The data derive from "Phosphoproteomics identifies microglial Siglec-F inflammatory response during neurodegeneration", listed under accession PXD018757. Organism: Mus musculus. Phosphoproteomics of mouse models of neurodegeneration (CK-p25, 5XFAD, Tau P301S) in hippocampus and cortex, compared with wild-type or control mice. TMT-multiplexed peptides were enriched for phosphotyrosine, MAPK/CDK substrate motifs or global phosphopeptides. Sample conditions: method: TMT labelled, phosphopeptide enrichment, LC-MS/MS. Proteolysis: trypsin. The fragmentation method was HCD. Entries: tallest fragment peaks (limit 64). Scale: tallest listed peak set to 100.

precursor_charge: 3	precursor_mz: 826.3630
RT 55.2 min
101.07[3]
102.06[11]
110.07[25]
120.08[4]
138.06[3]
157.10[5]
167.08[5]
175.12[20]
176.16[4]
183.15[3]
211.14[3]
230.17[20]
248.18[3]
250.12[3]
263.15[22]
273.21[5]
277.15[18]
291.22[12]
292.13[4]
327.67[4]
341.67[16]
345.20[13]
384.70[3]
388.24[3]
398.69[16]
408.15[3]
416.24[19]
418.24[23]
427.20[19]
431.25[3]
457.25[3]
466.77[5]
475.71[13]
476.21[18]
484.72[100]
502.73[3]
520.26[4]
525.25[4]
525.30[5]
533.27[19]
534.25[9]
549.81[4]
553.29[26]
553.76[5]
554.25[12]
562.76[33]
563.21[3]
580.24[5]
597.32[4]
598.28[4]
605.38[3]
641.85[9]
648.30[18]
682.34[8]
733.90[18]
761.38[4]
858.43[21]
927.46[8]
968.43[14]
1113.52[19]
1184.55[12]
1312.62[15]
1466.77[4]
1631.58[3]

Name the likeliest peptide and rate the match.
[+229.1629]-DAHENGDVGAAGES[+79.9663]PLDDTAAR [99%]

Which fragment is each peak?
m/z 102.06: immonium E
m/z 110.07: immonium H
m/z 157.10: int(VG)
m/z 175.12: y1
m/z 183.15: int(PL-CO)
m/z 211.14: int(PL)
m/z 230.17: whole tag
m/z 277.15: b3 2+
m/z 341.67: b4 2+
m/z 345.20: b1
m/z 388.24: a2
m/z 398.69: b5 2+
m/z 416.24: b2
m/z 418.24: y4
m/z 427.20: b6 2+
m/z 475.71: b7-H2O 2+
m/z 476.21: b7-NH3 2+
m/z 484.72: b7 2+
m/z 525.25: b8-H2O 2+
m/z 525.30: a3
m/z 533.27: y5
m/z 534.25: b8 2+
m/z 553.29: b3
m/z 553.76: b9-H2O 2+
m/z 554.25: b9-NH3 2+
m/z 562.76: b9 2+
m/z 598.28: b10 2+
m/z 648.30: y6
m/z 682.34: b4
m/z 761.38: y7
m/z 858.43: y8
m/z 927.46: y9-H3PO4
m/z 968.43: b7
m/z 1113.52: y11-H3PO4
m/z 1184.55: y12-H3PO4
m/z 1312.62: y14-H3PO4

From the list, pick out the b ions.
b1, b2, b3, b4, b5, b6, b7, b8, b9 and b10.

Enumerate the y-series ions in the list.
y1, y4, y5, y6, y7 and y8.

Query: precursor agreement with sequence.
Theoretical m/z 826.3642; mass error -1.4 ppm.